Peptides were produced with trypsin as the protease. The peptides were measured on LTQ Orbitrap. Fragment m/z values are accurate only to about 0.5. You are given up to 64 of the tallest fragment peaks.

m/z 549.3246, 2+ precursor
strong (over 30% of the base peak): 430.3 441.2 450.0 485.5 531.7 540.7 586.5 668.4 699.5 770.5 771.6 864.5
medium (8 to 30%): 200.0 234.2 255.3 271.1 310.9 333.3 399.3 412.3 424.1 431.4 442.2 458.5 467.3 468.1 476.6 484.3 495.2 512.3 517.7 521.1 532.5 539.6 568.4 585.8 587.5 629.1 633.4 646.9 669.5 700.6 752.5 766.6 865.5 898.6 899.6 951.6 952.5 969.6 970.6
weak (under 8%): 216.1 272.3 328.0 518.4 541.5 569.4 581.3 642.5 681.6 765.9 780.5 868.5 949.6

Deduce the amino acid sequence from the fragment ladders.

The neutral mass of the precursor (m/z 549.3246, 2+) is 1096.635 Da.

y series from the C-terminal end, starting value H2O + H+ (19.018):
y2 234.2: +215.2 = tentatively K/Q + S, or N + T, order unknown
y3 333.3: +99.1 = V
y4 430.3: +97.0 = P
y5 586.5: +156.2 = R
y6 699.5: +113.0 = L/I
y7 770.5: +71.0 = A
y8 898.6: +128.1 = K/Q
y9 969.6: +71.0 = A
Intact peptide (MH+) less the final y ion: 128.0 = tentatively K/Q, or A + G, order unknown

b series read N-terminus first; origin at a proton (1.007):
b? 399.3: +398.3 = unidentified residues
b? 512.3: +113.0 = L/I
b? 668.4: +156.1 = R
b? 864.5: +196.1 = tentatively P + V, order unknown
b? 951.6: +87.1 = S
Gap between the last b ion and the whole peptide (MH+, less water): 128.0 = K/Q

Partial sequence: <128.0>A(K/Q)ALRPVS(K/Q). L stands for leucine or isoleucine, which have the same mass.

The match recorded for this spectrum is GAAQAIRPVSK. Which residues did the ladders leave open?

128.0 = GA (calculated 128.059)
Peptide mass: 1096.635 Da (calculated).

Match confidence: very strong, 99%
Annotated peaks: 234.2 [y2], 333.3 [y3], 430.3 [y4], 586.5 [y5], 699.5 [y6], 770.5 [y7], 898.6 [y8], 450.0 [y8²⁺], 969.6 [y9], 485.5 [y9²⁺], 521.1 [y10²⁺], 399.3 [b5], 512.3 [b6], 668.4 [b7], 864.5 [b9], 951.6 [b10], 216.1 [y2-H2O], 412.3 [y4-H2O], 568.4 [y5-H2O], 681.6 [y6-H2O], 752.5 [y7-H2O], 495.2 [b6-NH3], 484.3 [a6], 540.7 [prec-H2O²⁺], 431.4 [y4+i], 587.5 [y5+i], 669.5 [b7+i], 700.6 [y6+i], 771.6 [y7+i], 865.5 [b9+i], 899.6 [y8+i], 970.6 [y9+i]